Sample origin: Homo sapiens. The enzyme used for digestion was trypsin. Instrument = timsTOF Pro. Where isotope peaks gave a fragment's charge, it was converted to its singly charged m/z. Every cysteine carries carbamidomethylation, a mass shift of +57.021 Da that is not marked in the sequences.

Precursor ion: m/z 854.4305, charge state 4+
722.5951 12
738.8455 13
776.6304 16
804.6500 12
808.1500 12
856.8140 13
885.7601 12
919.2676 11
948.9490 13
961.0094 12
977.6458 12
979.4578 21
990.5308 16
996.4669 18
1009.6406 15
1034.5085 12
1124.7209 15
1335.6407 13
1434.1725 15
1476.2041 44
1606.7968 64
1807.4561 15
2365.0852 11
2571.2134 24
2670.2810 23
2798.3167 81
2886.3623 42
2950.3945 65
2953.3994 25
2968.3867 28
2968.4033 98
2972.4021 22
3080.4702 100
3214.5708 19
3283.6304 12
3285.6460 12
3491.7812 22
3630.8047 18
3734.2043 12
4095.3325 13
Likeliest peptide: YGVKPHDIFEANDLFENTNHTQVQSTLLAL - 0.35 or something unlisted - 0.65
Observed mass: 3413.693 Da
What each peak is: {"1335.6407": "b23++", "1434.1725": "b25-H2O++", "1606.7968": "b28++", "2571.2134": "b22", "2670.2810": "b23", "2798.3167": "b24", "2968.3867": "b26-H2O", "3283.6304": "b29"}